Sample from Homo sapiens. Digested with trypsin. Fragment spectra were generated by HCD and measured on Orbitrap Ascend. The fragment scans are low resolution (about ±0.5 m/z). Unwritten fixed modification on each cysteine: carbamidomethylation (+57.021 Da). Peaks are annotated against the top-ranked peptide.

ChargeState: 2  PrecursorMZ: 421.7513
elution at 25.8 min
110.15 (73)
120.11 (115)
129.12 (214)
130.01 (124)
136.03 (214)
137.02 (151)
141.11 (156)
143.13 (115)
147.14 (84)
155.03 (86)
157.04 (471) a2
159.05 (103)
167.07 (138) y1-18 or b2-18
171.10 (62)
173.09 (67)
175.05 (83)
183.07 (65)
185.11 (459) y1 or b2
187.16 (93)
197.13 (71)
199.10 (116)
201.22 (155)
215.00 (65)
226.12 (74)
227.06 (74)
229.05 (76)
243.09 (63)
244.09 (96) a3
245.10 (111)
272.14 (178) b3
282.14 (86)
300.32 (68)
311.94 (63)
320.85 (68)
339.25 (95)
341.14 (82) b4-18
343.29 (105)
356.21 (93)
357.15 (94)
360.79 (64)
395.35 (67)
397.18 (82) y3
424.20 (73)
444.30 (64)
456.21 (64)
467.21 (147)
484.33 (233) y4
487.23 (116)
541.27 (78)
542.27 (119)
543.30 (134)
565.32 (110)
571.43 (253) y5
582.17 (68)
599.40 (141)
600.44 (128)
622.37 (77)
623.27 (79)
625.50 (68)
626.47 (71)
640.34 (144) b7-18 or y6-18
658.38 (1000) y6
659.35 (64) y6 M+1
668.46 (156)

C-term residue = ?
That is arginine (R).

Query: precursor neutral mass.
841.488 Da, obtained as 2 × (m/z − 1.00728).

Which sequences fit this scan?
{"ALSSSVIR(+10)": "90%", "SPSTLLPK": "5%"}
More than one peptide fits the precursor and some of the fragments.

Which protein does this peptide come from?
Neuroguidin (NGDN, Q8NEJ9), residues 200 to 207.

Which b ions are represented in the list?
b3.

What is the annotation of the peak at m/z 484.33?
That's y4 at m/z 484.33, in other words the last 4 residues (SVIR), charge 1+.